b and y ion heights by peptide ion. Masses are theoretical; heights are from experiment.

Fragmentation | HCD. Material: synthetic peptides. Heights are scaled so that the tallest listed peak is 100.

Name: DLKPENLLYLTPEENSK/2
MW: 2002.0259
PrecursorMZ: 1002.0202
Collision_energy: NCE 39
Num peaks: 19
147.113 10 y1
229.118 3 b2
234.145 22 y2
348.188 32 y3
357.213 2 b3
477.230 28 y4
583.309 3 b5
606.273 9 y5
697.352 2 b6
703.326 100 y6
804.373 30 y7
810.436 4 b7
917.457 11 y8
923.520 2 b8
944.507 2 y16^2
1080.521 12 y9
1086.583 1 b9
1193.605 6 y10
1646.827 2 y14

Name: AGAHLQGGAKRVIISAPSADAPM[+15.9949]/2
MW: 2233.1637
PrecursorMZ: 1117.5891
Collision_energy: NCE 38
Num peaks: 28
166.053 18 y1
263.106 100 y2
334.143 9 y3
337.162 29 b4
450.246 17 b5
524.294 2 b11^2
573.828 4 b12^2
578.305 8 b6
630.370 4 b13^2
635.326 2 b7
686.912 3 b14^2
692.347 3 b8
704.292 3 y7
730.428 5 b15^2
763.385 3 b9
765.947 6 b16^2
814.473 1 b17^2
857.989 3 b18^2
891.480 2 b10
951.021 10 b20^2
986.540 1 b21^2
1047.581 3 b11
1146.649 1 b12
1259.733 3 b13
1372.817 3 b14
1459.849 2 b15
1530.886 7 b16
1901.035 13 b20

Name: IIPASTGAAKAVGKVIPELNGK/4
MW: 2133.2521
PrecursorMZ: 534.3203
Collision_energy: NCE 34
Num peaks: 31
147.113 19 y1
204.134 16 y2
216.134 1 y4^2
227.175 36 b2
318.177 12 y3
329.182 32 y6^2
385.724 4 y7^2
431.261 11 y4
451.614 2 y13^3
455.771 1 b10^2
499.306 4 y9^2
527.816 3 y10^2
560.304 7 y5
577.351 5 y11^2
580.672 8 y18^3
604.351 10 y19^3
612.869 10 y12^2
636.702 43 y20^3
657.357 100 y6
674.397 2 y21^3
676.917 4 y13^2
747.954 3 y15^2
770.441 18 y7
776.464 9 y16^2
826.988 8 y17^2
869.509 11 y8
870.504 37 y18^2
906.023 14 y19^2
1054.625 6 y10
1153.694 3 y11
1224.731 3 y12

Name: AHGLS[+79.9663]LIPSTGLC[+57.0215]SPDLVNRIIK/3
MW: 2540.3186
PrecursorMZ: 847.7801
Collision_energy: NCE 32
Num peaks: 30
147.113 11 y1
209.103 38 b2
260.197 7 y2
266.125 12 b3
379.209 7 b4
428.292 7 y7^2
534.332 22 y9^2
577.848 11 y10^2
643.425 6 y5
657.864 9 y11^2
659.291 4 b6
714.406 5 y12^2
742.493 7 y6
742.916 8 y13^2
772.375 32 b7
793.440 4 y14^2
836.956 5 y15^2
855.577 11 y7
885.483 100 y16^2
942.025 10 y17^2
970.604 5 y8
998.567 5 y18^2
1067.657 48 y9
1114.529 9 b11
1154.689 22 y10
1167.119 6 y21^2
1227.613 4 b12
1314.720 18 y11
1484.825 3 y13
1769.958 5 y16